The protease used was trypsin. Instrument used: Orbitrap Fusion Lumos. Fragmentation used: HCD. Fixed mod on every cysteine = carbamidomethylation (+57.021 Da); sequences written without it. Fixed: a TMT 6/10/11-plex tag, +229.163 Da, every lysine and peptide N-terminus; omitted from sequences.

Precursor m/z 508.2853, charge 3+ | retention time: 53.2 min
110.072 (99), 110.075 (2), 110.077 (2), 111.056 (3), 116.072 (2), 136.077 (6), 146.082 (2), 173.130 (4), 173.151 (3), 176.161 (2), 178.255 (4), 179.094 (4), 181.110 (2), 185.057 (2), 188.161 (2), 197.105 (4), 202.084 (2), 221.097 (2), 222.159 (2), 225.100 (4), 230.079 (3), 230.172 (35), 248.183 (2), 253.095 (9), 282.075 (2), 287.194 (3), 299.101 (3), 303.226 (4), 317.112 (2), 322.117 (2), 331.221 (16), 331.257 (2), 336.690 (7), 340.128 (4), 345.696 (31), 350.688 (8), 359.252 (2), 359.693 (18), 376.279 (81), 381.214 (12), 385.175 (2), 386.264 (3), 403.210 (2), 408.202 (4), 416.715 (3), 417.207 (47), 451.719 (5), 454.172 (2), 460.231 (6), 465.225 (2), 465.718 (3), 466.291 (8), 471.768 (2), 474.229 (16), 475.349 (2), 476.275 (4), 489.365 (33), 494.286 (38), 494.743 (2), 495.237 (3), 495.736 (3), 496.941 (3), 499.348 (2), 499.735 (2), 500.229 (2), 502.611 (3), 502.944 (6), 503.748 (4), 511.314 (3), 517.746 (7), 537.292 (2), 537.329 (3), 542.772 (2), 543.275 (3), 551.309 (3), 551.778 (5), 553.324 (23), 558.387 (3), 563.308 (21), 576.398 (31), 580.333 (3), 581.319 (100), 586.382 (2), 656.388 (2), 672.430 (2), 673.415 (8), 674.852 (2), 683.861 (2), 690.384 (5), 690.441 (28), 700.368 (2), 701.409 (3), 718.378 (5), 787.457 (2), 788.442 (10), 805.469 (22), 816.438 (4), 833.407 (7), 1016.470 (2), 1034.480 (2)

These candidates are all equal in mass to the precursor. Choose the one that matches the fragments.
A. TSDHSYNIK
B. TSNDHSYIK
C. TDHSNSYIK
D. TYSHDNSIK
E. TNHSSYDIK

It's D: TYSHDNSIK. Matching the b and y ions to the spectrum gives 5 for A, 5 for B, 5 for C, 16 for D and 6 for E.

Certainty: almost certain
Fragment annotation:
m/z 581.319: b3
m/z 110.072: imm(H)
m/z 376.279: y1
m/z 417.207: b5^2+
m/z 494.286: b2
m/z 230.172: intact tag
m/z 489.365: y2
m/z 576.398: y3
m/z 690.441: y4
m/z 553.324: a3
m/z 805.469: y5
m/z 563.308: b3-H2O
m/z 359.693: b4^2+
m/z 331.221: b1
m/z 474.229: b6^2+
m/z 788.442: y5-NH3
m/z 253.095: int HD
m/z 466.291: a2
m/z 350.688: b4-H2O^2+
m/z 673.415: y4-NH3
m/z 833.407: b5
m/z 517.746: b7^2+
m/z 136.077: imm(Y)
m/z 690.384: a4
m/z 718.378: b4
m/z 408.202: b5-H2O^2+
m/z 225.100: int SH
m/z 476.275: b2-H2O
m/z 197.105: int SH-CO
m/z 303.226: a1
m/z 340.128: int SHD
m/z 299.101: int DNS-H2O
m/z 230.079: int DN
m/z 502.611: p-NH3^3+
m/z 465.718: b6-NH3^2+
m/z 558.387: y3-H2O
m/z 359.252: y1-NH3
m/z 202.084: int NS
m/z 787.457: y5-H2O
m/z 471.768: y6^2+
m/z 465.225: b6-H2O^2+
m/z 672.430: y4-H2O
m/z 317.112: int DNS
m/z 1034.480: b7
m/z 322.117: int SHD-H2O
m/z 700.368: b4-H2O
m/z 1016.470: b7-H2O
m/z 454.172: int SHDN